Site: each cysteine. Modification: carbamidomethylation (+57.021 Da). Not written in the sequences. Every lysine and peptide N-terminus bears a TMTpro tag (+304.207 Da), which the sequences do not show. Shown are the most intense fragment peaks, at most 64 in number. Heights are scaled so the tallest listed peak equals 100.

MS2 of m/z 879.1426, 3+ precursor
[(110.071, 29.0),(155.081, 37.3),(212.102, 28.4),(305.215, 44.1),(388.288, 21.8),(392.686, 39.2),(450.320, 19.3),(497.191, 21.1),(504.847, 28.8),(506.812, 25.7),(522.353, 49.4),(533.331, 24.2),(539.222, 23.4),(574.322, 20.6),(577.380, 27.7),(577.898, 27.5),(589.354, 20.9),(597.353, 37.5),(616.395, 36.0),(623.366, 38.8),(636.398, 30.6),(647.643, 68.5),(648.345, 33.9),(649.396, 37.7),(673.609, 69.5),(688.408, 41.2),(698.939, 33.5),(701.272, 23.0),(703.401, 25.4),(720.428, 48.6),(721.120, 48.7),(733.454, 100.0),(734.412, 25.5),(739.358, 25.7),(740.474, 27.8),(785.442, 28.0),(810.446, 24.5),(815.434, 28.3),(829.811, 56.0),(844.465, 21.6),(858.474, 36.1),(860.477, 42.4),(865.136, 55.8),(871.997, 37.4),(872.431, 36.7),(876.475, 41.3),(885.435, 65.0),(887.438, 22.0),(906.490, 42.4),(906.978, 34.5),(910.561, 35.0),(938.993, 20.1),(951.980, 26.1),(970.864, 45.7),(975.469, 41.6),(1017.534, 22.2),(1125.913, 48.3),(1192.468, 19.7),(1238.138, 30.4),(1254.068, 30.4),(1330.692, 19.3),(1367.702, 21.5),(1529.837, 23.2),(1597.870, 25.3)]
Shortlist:
1) KWQGETQEFCPNAK (0.60)
2) another sequence or form (0.40)
Peak annotations:
[(110.071, 29.0) unassigned,(155.081, 37.3) unassigned,(212.102, 28.4) unassigned,(305.215, 44.1) whole tag,(388.288, 21.8) unassigned,(392.686, 39.2) unassigned,(450.320, 19.3) unassigned,(497.191, 21.1) unassigned,(504.847, 28.8) unassigned,(506.812, 25.7) unassigned,(522.353, 49.4) y2,(533.331, 24.2) unassigned,(539.222, 23.4) unassigned,(574.322, 20.6) unassigned,(577.380, 27.7) unassigned,(577.898, 27.5) unassigned,(589.354, 20.9) unassigned,(597.353, 37.5) unassigned,(616.395, 36.0) unassigned,(623.366, 38.8) unassigned,(636.398, 30.6) y3,(647.643, 68.5) unassigned,(648.345, 33.9) unassigned,(649.396, 37.7) unassigned,(673.609, 69.5) unassigned,(688.408, 41.2) unassigned,(698.939, 33.5) unassigned,(701.272, 23.0) unassigned,(703.401, 25.4) unassigned,(720.428, 48.6) unassigned,(721.120, 48.7) unassigned,(733.454, 100.0) y4,(734.412, 25.5) unassigned,(739.358, 25.7) unassigned,(740.474, 27.8) unassigned,(785.442, 28.0) unassigned,(810.446, 24.5) unassigned,(815.434, 28.3) unassigned,(829.811, 56.0) unassigned,(844.465, 21.6) unassigned,(858.474, 36.1) unassigned,(860.477, 42.4) unassigned,(865.136, 55.8) unassigned,(871.997, 37.4) unassigned,(872.431, 36.7) unassigned,(876.475, 41.3) unassigned,(885.435, 65.0) unassigned,(887.438, 22.0) unassigned,(906.490, 42.4) unassigned,(906.978, 34.5) unassigned,(910.561, 35.0) unassigned,(938.993, 20.1) unassigned,(951.980, 26.1) b10^2+,(970.864, 45.7) unassigned,(975.469, 41.6) unassigned,(1017.534, 22.2) unassigned,(1125.913, 48.3) unassigned,(1192.468, 19.7) unassigned,(1238.138, 30.4) unassigned,(1254.068, 30.4) unassigned,(1330.692, 19.3) unassigned,(1367.702, 21.5) unassigned,(1529.837, 23.2) unassigned,(1597.870, 25.3) unassigned]

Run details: The sample under study is from Homo sapiens. Sample conditions: run type: fraction series; material: spinal cord tissue; extract: high-pH reversed-phase peptide fraction; fraction: 05. Digest: trypsin. Setup: Orbitrap Astral, HCD.